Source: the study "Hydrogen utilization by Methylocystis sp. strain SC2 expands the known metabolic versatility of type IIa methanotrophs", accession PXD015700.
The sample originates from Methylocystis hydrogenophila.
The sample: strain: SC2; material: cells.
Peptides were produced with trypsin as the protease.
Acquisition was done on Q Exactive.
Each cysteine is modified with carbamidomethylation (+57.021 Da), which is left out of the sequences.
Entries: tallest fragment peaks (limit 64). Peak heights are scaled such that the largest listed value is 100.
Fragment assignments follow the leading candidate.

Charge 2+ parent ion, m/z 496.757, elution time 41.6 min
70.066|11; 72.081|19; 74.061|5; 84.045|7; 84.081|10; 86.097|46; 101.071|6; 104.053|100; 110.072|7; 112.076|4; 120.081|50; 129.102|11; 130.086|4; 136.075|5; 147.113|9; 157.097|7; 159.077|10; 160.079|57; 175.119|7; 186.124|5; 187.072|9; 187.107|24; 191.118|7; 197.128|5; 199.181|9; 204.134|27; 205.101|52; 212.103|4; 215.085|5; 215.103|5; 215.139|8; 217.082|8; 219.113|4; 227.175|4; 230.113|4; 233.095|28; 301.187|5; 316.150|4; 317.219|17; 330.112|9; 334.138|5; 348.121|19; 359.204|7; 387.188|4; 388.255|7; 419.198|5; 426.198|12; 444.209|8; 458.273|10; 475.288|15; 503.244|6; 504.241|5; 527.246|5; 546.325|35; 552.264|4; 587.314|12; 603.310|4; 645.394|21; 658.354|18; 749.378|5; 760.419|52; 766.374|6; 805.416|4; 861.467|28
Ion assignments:
147.11 y1 +K
204.13 y2 +G
317.22 y3 +I
388.26 y4 +A
475.29 y5 +S
546.33 y6 +A
645.39 y7 +V
760.42 y8 +D
861.47 y9 +T
233.10 b2 +MT
348.12 b3 +D
129.10 y1-H2O
130.09 y1-NH3
186.12 y2-H2O
187.11 y2-NH3
215.09 b2-H2O
330.11 b3-H2O
205.10 a2
159.08 int. AS
212.10 int. ASA-H2O
215.10 int. DV
217.08 int. TD
230.11 int. ASA
316.15 int. TDV
387.19 int. TDVA
72.08 imm. V
74.06 imm. T
84.08 imm. K-NH3
86.10 imm. L/I
104.05 imm. M
Putative peptide: MTDVASAIGK
P(correct): 99%
Modified residues: none
Elemental formula: C41H73N11O15S
Theoretical neutral mass: 991.5008 Da
Matched intensity: 64%
Backbone bonds with an ion: 9 of 9
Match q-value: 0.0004
Protein match: Glyceraldehyde-3-phosphate dehydrogenase (gap, A0A3G8M9H6)
Protein positions: 324-333
Neutral mass: 991.499 Da